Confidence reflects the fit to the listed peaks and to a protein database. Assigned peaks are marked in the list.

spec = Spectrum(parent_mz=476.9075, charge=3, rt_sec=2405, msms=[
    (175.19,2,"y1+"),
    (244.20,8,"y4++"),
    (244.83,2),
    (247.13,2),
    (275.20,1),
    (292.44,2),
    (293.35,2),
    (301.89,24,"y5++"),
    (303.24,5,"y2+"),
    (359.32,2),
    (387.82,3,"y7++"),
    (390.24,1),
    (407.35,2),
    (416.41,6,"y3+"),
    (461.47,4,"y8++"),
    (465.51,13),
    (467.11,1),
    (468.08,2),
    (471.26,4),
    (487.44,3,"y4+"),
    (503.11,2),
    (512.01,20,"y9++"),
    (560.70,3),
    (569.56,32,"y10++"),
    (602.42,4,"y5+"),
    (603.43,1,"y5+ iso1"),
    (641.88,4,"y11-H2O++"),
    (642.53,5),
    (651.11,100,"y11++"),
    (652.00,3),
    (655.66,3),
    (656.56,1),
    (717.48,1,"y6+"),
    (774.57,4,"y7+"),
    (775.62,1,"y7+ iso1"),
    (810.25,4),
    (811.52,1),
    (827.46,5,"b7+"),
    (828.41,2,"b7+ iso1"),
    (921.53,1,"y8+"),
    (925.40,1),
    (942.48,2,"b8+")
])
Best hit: KYDTFGDDALKR
Match probability: 0.99
Close rivals: nothing close
Modified residues: none | Molecular formula: C63H97N17O21 | Calculated monoisotopic mass: 1427.7045 Da | Error: -2.7 ppm | Backbone bonds with an ion: 11 of 11

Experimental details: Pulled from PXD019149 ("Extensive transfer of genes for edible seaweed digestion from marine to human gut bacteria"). Species sampled: Bacteroides thetaiotaomicron. Cells harvested in mid-exponential phase; soluble proteome by sonication, then SDS-PAGE with 10 gel slices and trypsin digestion; nano-UPLC C18 reversed-phase on LTQ-Orbitrap. Sample details: strain: 3731. The protease here was trypsin. The mass spectrometer used was LTQ Orbitrap Classic, with CID as the fragmentation method. Low-resolution MS/MS; allow 0.5 m/z on fragment masses.